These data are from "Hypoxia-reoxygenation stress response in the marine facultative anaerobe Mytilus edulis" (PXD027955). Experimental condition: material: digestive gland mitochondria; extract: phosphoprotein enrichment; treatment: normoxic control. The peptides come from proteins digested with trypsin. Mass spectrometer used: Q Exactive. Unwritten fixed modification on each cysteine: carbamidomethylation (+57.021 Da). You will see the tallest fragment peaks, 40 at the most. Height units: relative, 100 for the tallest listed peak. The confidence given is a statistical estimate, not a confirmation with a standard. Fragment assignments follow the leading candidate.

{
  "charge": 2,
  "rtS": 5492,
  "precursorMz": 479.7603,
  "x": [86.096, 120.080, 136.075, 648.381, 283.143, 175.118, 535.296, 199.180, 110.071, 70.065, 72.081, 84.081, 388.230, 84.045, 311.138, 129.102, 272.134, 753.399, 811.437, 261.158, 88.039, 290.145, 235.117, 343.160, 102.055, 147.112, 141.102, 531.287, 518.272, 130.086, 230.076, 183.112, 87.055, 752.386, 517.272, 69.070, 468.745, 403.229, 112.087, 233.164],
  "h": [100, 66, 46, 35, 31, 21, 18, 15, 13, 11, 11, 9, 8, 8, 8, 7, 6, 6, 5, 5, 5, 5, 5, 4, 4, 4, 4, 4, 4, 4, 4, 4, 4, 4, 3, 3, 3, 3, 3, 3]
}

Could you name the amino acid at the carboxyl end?
Arginine [R].

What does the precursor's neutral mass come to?
From (m/z − 1.00728) × 2 we get 957.506 Da.

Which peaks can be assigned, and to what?
- y1 +R, 175.12
- y3 +VN, 388.23
- y4 +F, 535.30
- y5 +L, 648.38
- y6 +Y, 811.44
- b2 +FY, 311.14
- y2-NH3, 272.13
- y4-NH3, 518.27
- a2, 283.14
- int. LF-CO, 233.16
- int. LF, 261.16
- immonium V, 72.08
- immonium L/I, 86.10
- immonium N, 87.06
- immonium R-NH3, 112.09
- immonium F, 120.08
- immonium Y, 136.08

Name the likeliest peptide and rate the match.
FYLFVNR
Confidence: confident, 99%

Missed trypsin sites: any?
Count: 0.

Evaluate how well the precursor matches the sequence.
That is an error of -1.2 ppm, since the calculated m/z is 479.7609.